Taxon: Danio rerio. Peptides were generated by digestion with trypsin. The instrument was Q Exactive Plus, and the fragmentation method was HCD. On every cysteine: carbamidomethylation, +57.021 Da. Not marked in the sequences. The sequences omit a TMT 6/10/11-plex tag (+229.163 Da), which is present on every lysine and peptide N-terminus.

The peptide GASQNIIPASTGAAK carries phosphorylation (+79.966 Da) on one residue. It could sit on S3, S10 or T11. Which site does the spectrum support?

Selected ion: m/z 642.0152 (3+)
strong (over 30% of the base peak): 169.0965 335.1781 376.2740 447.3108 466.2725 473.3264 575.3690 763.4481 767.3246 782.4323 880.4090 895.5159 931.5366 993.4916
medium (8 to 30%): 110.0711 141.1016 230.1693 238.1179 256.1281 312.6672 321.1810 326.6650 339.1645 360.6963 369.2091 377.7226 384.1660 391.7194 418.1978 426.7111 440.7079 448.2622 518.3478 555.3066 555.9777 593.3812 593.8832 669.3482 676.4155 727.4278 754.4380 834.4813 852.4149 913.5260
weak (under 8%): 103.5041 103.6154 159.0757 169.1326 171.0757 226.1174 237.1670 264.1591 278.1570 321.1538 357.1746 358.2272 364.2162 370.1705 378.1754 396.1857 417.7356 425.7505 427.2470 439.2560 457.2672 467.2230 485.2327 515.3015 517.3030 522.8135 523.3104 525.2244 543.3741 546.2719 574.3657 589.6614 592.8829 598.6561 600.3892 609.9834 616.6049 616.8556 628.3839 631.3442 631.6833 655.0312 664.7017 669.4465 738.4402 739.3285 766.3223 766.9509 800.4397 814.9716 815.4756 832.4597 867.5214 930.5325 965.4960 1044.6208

Site = S3; peptide = GAS[+79.9663]QNIIPASTGAAK. What is seen for b5 at 767.3246, b6 at 880.4090 and y8 at 931.5366 fits S3 and does not fit S10. The ions b5 at 767.3246, b6 at 880.4090 and y8 at 931.5366 fit S3 and not T11.

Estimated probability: 99%
Peak identities: internal PA-CO (141.1016) | internal AS (159.0757) | internal PA (169.0965) | tag ion (230.1693) | internal PAS-H2O (238.1179) | internal PAS (256.1281) | internal PAST (357.1746) | b2 (358.2272) | internal IPAS (369.2091) | y1 (376.2740) | b3-H3PO4 (427.2470) | y2 (447.3108) | y8-H2O^2 (457.2672) | y8^2 (466.2725) | internal PASTGA (485.2327) | y3 (518.3478) | y9^2 (522.8135) | y9^2 iso1 (523.3104) | b3 (525.2244) | b4-H3PO4 (555.3066) | y4 (575.3690) | b5-H3PO4 (669.3482) | y5 (676.4155) | a5 (739.3285) | y6 (763.4481) | b5 (767.3246) | b6-H3PO4 (782.4323) | y7 (834.4813) | a6 (852.4149) | b6 (880.4090) | b7-H3PO4 (895.5159) | y8-H2O (913.5260) | y8 (931.5366) | a7 (965.4960) | b7 (993.4916) | y9 (1044.6208)